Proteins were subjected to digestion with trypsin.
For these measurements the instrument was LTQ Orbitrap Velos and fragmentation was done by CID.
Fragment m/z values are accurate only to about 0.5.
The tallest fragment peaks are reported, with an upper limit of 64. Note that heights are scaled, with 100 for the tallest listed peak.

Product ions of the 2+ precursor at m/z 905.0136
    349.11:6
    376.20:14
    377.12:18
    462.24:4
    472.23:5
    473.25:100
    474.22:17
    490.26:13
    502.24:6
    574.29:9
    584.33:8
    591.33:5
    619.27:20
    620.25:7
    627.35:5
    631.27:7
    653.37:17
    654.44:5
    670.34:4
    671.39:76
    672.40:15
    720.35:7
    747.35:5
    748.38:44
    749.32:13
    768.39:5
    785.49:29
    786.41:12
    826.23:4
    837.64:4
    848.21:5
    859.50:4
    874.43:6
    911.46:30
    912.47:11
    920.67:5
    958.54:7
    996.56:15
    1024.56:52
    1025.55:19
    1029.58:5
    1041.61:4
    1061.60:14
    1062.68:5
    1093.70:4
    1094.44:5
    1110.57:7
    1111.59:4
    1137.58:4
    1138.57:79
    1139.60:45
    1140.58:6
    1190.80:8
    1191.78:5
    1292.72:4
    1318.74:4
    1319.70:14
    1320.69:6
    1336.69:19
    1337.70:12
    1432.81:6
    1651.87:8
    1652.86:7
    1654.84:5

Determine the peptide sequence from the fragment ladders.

The 2+ precursor at m/z 905.0136 corresponds to a neutral mass of 1808.013 Da.

y series (read from the C-terminus; start 19.018, water plus a proton):
y1 376.20: +357.18 = K(+229.16)
y2 473.25: +97.05 = P
y3 574.29: +101.04 = T
y4 671.39: +97.10 = P
y5 785.49: +114.10 = N
y7 1061.60: +276.11 = possibly E + F, or E + M(+15.99), or L/I + Y
y8 1190.80: +129.20 = E
y9 1319.70: +128.90 = E
y10 1432.81: +113.11 = L/I
The whole peptide (MH+) lies 376.21 above the last y ion, matching F with the terminal +229.16

b ions read from the N-terminal end; the starting point is a proton (1.007):
b1 377.12: +376.11 = F with the terminal +229.16
b2 490.26: +113.14 = L/I
b3 619.27: +129.01 = E
b4 748.38: +129.11 = E
b5 911.46: +163.08 = Y
b6 1024.56: +113.10 = L/I
b7 1138.57: +114.01 = N
b9 1336.69: +198.12 = possibly P + T, or V + V
Taking water and the last b ion from MH+ leaves 454.32 = possibly K(+229.16) + P

The match is the peptide [TMT6plex]-FIEEYLNPTPK[TMT6plex]. Its calculated mass is 1808.013 Da. The ladders do not distinguish L from I.

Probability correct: 0.99
Assignments: 376.20 y(1)+; 473.25 y(2)+; 574.29 y(3)+; 671.39 y(4)+; 785.49 y(5)+; 1061.60 y(7)+; 1190.80 y(8)+; 1319.70 y(9)+; 1432.81 y(10)+; 377.12 b(1)+; 490.26 b(2)+; 619.27 b(3)+; 748.38 b(4)+; 911.46 b(5)+; 1024.56 b(6)+; 1138.57 b(7)+; 1336.69 b(9)+; 653.37 y(4)-H2O+; 768.39 y(5)-NH3+; 472.23 b(2)-H2O+; 1318.74 b(9)-H2O+; 349.11 a(1)+; 462.24 a(2)+; 591.33 a(3)+; 720.35 a(4)+; 996.56 a(6)+; 1110.57 a(7)+; 474.22 y(2)+ iso1; 620.25 b(3)+ iso1; 672.40 y(4)+ iso1; 749.32 b(4)+ iso1; 786.41 y(5)+ iso1; 912.47 b(5)+ iso1; 1025.55 b(6)+ iso1; 1062.68 y(7)+ iso1; 1139.60 b(7)+ iso1; 1191.78 y(8)+ iso1; 1320.69 y(9)+ iso1; 1337.70 b(9)+ iso1